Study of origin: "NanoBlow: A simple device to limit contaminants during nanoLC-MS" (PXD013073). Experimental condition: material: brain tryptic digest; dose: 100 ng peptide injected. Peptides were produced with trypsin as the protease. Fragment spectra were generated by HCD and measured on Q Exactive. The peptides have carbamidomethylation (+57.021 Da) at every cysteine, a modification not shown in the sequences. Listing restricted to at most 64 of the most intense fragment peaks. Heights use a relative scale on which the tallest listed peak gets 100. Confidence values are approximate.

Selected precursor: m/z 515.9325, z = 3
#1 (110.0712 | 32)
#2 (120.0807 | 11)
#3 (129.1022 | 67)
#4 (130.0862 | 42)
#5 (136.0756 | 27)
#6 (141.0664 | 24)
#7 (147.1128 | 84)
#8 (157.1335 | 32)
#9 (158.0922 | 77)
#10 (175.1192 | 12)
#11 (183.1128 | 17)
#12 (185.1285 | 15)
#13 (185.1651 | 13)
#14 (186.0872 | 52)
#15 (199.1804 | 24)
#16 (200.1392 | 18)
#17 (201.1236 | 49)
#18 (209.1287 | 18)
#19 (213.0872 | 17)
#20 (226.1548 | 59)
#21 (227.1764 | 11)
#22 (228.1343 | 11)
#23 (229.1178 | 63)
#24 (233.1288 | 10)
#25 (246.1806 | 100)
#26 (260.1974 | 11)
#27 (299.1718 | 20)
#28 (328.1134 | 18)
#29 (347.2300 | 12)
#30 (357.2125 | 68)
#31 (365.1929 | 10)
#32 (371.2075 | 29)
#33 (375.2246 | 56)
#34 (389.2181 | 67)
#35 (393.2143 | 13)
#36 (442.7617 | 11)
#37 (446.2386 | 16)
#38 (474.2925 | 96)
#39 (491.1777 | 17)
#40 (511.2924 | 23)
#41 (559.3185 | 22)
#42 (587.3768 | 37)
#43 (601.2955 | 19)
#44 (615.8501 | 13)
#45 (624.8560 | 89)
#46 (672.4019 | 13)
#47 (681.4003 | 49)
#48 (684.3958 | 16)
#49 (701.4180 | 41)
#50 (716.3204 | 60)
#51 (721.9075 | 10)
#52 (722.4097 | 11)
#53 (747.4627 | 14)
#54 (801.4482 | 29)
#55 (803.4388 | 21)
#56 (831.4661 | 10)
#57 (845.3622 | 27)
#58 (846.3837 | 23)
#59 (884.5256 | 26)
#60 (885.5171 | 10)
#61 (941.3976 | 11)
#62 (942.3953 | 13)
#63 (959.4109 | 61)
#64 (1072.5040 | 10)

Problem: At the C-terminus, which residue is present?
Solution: Lysine [K].

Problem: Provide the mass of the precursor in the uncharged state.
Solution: Computed: 1544.776 Da. Method: (m/z − 1.00728) × 3.

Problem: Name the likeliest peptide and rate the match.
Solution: KPYPDDENLVEVK (prob. 99%)

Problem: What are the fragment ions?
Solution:
y(1)-H2O: 129.1022
y(1)-NH3: 130.0862
Y immonium: 136.0756
y(1): 147.1128
int. NL-CO: 200.1392
int. VE-CO: 201.1236
b(2)-NH3: 209.1287
int. PD: 213.0872
b(2): 226.1548
int. NL: 228.1343
int. VE: 229.1178
y(2): 246.1806
int. PDD: 328.1134
y(3)-H2O: 357.2125
b(3)-H2O: 371.2075
y(3): 375.2246
b(3): 389.2181
y(4): 474.2925
int. YPDD: 491.1777
y(5): 587.3768
b(5): 601.2955
y(6)-NH3: 684.3958
y(6): 701.4180
b(6): 716.3204
b(7): 845.3622
b(8)-H2O: 941.3976
b(8): 959.4109
b(9): 1072.5040

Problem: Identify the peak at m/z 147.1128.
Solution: m/z 147.1128 is identified as y(1), representing the last residue (K), charge 1+.